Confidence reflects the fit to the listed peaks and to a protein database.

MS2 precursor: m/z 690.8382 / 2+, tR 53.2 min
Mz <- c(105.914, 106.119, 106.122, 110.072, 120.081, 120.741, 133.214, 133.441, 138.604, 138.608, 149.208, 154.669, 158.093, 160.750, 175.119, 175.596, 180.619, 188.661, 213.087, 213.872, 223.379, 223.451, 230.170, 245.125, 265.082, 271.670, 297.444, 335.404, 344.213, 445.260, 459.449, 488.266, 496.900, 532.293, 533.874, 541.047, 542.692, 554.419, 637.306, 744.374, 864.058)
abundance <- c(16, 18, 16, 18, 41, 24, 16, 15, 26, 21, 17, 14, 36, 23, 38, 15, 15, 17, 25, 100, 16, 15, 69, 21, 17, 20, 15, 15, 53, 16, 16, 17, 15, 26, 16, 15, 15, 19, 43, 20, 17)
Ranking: {"(tmt)-NTSPDGGNFSR": "very strong, 99%"}
PTMs: a TMT 6/10/11-plex tag on the N-terminus
Chemical formula: C54[13C]4H90N17[15N]O21
Calculated mass: 1379.6632 Da
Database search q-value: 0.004
Taxon: Drosophila melanogaster
Precursor neutral mass: 1379.662 Da
Order not shown by the fragments: P4-D5, G6-S10
Peak identities: y1 at 175.119; y6 at 637.306; b1 at 344.213; b2 at 445.260; b3 at 532.293; b5 at 744.374; y1-NH3 at 158.093; y2-NH3 at 245.125; immonium F at 120.081; whole tag at 230.170

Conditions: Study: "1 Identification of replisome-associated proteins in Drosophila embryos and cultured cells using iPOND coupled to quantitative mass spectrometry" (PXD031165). The sample was obtained from Drosophila melanogaster. Sample conditions: material: whole embryos; time: 3-5 h after egg laying (post-MZT); extract: iPOND streptavidin pull-down of EdU-labelled nascent chromatin; multiplexed conditions: EdU pulse and thymidine chase replicates. The peptides result from digestion with trypsin. The technique used to fragment the peptides was HCD.